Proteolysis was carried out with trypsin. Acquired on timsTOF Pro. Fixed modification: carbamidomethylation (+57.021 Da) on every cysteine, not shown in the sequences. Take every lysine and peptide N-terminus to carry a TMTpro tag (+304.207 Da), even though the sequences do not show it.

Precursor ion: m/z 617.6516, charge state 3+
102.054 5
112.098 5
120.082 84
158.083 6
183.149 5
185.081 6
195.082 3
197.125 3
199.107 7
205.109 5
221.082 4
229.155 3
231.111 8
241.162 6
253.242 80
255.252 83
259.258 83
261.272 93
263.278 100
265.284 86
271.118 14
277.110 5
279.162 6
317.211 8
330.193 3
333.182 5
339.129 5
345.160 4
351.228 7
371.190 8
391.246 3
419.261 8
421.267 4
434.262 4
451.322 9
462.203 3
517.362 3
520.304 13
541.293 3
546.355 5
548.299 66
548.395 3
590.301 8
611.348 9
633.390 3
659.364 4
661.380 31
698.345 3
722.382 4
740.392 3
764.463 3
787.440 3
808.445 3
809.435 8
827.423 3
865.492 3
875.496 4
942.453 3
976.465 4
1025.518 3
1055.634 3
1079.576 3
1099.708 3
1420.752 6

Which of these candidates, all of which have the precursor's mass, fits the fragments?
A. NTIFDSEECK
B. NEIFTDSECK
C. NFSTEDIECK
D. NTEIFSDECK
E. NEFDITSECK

Option: B; peptide: NEIFTDSECK.

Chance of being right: 99%
Annotated peaks: imm. E 102.054; imm. F 120.082; b1 419.261; y1 451.322; a2 520.304; b2 548.299; y2 611.348; a3 633.390; b3 661.380; y3-H2O 722.382; y3 740.392; b4 808.445; y4 827.423; y5 942.453